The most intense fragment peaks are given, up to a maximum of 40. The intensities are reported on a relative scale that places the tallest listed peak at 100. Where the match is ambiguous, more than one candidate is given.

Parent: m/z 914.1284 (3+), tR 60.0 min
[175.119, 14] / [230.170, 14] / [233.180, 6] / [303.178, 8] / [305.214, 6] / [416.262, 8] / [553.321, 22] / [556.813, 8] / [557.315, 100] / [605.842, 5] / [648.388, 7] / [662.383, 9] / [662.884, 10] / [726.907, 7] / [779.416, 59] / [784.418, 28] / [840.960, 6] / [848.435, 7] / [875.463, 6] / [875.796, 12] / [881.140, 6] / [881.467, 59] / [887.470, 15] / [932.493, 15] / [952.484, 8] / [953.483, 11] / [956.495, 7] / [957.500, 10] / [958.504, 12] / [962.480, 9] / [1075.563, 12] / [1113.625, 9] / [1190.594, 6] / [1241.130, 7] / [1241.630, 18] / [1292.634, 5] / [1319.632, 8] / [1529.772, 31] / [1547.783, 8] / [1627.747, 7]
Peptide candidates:
1. [+304.2071]-TC[+57.0215]K[+304.2071]DPIEDINS[+79.9663]PEHIQR (0.99)
Precursor error: +3.1 ppm | Intensity explained: 73% | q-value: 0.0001 | Protein match: Gamma-aminobutyric acid type B receptor subunit 2 (Gabbr2, Q80T41) | Position in protein: 873-889 | Precursor neutral mass: 2739.363 Da | Order not fixed by the main ion series: T1-D4, N10-S11, P12-E13
Fragment annotation: {"175.119": "y1", "303.178": "y2", "416.262": "y3", "553.321": "y4", "779.416": "y6", "1627.747": "y13", "1113.625": "b4", "557.315": "b4++", "605.842": "b5++", "662.383": "b6++", "726.907": "b7++", "784.418": "b8++", "840.960": "b9++", "848.435": "y7-H3PO4", "962.480": "y8-H3PO4", "1075.563": "y9-H3PO4", "1190.594": "y10-H3PO4", "1319.632": "y11-H3PO4", "1529.772": "y13-H3PO4", "932.493": "b11-H3PO4++", "881.467": "p-H3PO4+++", "305.214": "tag ion", "662.884": "b6++ 13C"}

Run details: Sample organism: Mus musculus. Digestion was done with trypsin. Spectra were recorded on Orbitrap Fusion using HCD fragmentation.